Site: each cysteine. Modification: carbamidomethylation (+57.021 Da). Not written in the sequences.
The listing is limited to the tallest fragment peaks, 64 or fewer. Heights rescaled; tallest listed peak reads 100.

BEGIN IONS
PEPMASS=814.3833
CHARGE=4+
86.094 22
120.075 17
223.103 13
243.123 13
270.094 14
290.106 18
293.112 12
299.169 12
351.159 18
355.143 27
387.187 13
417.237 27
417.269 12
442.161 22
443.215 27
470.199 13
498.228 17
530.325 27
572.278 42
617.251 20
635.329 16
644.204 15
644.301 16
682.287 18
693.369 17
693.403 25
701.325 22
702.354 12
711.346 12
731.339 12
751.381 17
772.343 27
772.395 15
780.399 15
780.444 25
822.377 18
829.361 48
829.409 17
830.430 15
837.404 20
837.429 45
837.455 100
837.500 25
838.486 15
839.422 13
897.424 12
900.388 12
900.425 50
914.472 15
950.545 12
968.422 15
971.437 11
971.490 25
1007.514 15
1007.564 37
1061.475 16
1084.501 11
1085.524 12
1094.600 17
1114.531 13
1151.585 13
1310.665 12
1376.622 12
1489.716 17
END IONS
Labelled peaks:
| m/z | ion |
|---|---|
| 530.325 | y4 |
| 693.403 | y5 |
| 780.444 | y6 |
| 837.455 | y7 |
| 950.545 | y8 |
| 1007.564 | y9 |
| 1094.600 | y10 |
| 442.161 | b5-H2O |
| 900.425 | b17-H2O++ |
| 1085.524 | precursor+++ |
| 86.094 | immonium L/I |
Candidate: EADGSDSLEGFVLCHSIAGGTGSGLGSYLLER (confidence 0.60)
Neutral mass: 3253.504 Da

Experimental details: In terms of species, the sample is from Homo sapiens. The digestion used trypsin. The peptides were measured on TripleTOF 5600.